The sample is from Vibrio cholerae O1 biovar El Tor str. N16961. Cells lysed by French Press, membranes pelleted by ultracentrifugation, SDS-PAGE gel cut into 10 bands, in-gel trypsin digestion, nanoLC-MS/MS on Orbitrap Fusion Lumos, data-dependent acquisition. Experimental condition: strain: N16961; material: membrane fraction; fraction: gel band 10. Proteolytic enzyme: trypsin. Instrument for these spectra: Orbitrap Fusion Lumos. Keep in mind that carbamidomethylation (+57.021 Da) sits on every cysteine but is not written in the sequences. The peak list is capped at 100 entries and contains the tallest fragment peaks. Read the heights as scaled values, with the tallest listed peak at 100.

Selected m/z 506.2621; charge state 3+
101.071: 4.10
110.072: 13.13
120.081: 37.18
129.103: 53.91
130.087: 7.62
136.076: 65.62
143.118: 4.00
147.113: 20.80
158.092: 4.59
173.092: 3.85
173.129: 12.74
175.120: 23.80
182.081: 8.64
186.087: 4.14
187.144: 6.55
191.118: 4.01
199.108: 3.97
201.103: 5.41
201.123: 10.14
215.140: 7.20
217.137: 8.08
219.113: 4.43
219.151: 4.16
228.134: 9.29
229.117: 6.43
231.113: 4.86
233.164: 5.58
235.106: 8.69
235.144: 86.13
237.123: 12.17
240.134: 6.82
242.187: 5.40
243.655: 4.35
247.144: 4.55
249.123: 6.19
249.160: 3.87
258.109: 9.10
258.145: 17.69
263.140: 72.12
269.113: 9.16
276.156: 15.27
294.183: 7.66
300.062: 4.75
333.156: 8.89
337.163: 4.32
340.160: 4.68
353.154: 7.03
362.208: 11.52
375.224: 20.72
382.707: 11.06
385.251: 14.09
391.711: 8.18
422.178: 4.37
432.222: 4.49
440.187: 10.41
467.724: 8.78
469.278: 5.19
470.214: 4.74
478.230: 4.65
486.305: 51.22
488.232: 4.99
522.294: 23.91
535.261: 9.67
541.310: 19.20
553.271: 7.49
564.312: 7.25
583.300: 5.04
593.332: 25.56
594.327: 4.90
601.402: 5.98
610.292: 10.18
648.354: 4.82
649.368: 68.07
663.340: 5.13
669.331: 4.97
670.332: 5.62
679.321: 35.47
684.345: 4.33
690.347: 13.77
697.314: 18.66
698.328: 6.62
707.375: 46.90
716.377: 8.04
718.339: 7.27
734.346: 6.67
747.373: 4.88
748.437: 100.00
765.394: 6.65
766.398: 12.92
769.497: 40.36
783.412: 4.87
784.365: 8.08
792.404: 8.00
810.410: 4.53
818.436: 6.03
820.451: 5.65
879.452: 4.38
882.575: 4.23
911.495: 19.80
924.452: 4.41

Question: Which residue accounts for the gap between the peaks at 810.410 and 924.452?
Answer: Measured gap 114.042 versus residue mass 114.043: a match to asparagine (N).

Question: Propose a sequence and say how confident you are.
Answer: SQHSIGSLNAFVEK
ID confidence: confident
Competing matches: -

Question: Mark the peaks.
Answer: 129.103 y1-H2O; 707.375 y6; 120.081 Imm-F; 679.321 b7-H2O; 593.332 y5; 522.294 y4; 147.113 y1; 375.224 y3; 697.314 b7; 258.145 y2-H2O; 276.156 y2; 690.347 y6-NH3; 110.072 Imm-H; 440.187 b4; 610.292 b6; 535.261 b5-H2O; 333.156 internal NAF; 792.404 b8-H2O; 130.087 y1-NH3; 553.271 b5; 353.154 b3; 820.451 y7; 669.331 a7; 340.160 b7-H2O(2+); 810.410 b8; 432.222 internal NAFV; 924.452 b9; 422.178 b4-H2O; 101.071 Imm-Q